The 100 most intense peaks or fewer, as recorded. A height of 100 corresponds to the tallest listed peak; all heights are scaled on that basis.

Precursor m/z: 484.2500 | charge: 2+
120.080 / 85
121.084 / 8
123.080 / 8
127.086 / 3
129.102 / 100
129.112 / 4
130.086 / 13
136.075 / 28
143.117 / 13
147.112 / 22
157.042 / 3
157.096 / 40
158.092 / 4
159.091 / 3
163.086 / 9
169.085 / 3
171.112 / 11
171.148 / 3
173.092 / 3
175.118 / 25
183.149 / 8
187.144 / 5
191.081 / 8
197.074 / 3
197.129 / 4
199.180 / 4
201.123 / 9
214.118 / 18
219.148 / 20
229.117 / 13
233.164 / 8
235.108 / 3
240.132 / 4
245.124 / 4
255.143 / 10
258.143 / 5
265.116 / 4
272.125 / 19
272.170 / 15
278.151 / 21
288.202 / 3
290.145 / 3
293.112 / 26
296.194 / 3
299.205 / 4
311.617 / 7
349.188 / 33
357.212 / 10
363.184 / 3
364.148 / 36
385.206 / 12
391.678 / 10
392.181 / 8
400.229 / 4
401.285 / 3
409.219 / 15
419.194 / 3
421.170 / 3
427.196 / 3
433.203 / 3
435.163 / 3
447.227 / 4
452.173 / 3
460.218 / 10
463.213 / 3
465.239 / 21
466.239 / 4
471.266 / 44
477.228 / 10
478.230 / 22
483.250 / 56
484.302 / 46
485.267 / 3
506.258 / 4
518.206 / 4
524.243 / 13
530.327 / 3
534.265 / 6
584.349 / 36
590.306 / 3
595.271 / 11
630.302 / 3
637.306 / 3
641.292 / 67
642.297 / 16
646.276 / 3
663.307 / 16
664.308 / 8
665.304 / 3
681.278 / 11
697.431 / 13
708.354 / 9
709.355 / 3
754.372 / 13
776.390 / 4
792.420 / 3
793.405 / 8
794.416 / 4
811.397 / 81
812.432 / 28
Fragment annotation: 147.112 is y1; 278.151 is y2; 349.188 is y3; 478.230 is y4; 641.292 is y5; 754.372 is y6; 811.397 is y7; 157.096 is b1; 214.118 is b2; 130.086 is y1-NH3; 460.218 is y4-H2O; 129.102 is a1; 299.205 is a3; 364.148 is int YEA; 463.213 is int GIYE; 477.228 is int IYEA; 136.075 is Imm-Y; 642.297 is y5+i
Matches:
- [Carbamyl]-LGIYEAMK: good
Modifications: carbamylation on the N-terminus | Calculated mass: 966.4845 Da | Share of listed intensity explained: 39% | Source protein: Desmoplakin (DSP, P15924) | Protein's organism: Homo sapiens | Neutral mass: 966.485 Da | Residues whose order the peaks leave open: none

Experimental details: Material from Homo sapiens was analysed. Sample details: run type: fraction series; strain: HEK293; material: cells; dose: 1 mg peptide; fraction: 01. The proteins underwent trypsin digestion. Fragmentation was carried out by HCD.